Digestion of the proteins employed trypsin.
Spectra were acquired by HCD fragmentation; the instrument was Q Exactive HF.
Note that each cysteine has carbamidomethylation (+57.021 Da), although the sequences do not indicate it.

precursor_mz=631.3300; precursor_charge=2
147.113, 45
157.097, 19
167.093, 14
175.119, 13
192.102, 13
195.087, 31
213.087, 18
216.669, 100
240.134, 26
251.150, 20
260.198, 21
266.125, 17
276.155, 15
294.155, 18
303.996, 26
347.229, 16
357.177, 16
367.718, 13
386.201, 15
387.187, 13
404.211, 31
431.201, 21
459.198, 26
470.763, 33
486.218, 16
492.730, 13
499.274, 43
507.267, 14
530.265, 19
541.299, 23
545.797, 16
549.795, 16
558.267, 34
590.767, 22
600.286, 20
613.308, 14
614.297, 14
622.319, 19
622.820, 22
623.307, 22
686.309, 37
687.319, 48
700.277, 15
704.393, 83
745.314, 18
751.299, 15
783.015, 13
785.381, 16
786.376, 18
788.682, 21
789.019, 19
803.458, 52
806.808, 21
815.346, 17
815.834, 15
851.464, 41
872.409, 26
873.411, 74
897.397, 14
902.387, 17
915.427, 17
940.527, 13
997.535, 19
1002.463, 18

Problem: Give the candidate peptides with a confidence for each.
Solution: YTGHVGSVNSIK (confident, 99%)

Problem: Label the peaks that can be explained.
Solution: 147.113 [y1], 260.198 [y2], 294.155 [int(GHV)], 347.229 [y3], 431.201 [a4], 459.198 [b4], 470.763 [y9++], 492.730 [b10-H2O++], 499.274 [y10++], 549.795 [y11++], 558.267 [b5], 622.319 [prec-H2O++], 622.820 [prec-NH3++], 704.393 [y7], 803.458 [y8], 915.427 [b9], 940.527 [y9], 997.535 [y10], 1002.463 [b10]

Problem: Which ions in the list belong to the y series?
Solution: y1, y2, y3, y7, y8, y9, y10 and y11.

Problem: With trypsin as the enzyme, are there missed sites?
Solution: Count: 0.

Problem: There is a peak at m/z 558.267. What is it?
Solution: mz=558.267; ion=b5; description=the first 5 residues (YTGHV), charge 1+

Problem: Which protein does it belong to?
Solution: WD repeat-containing protein 37 (WDR37, A0ABI0NSG5), residues 195 to 206.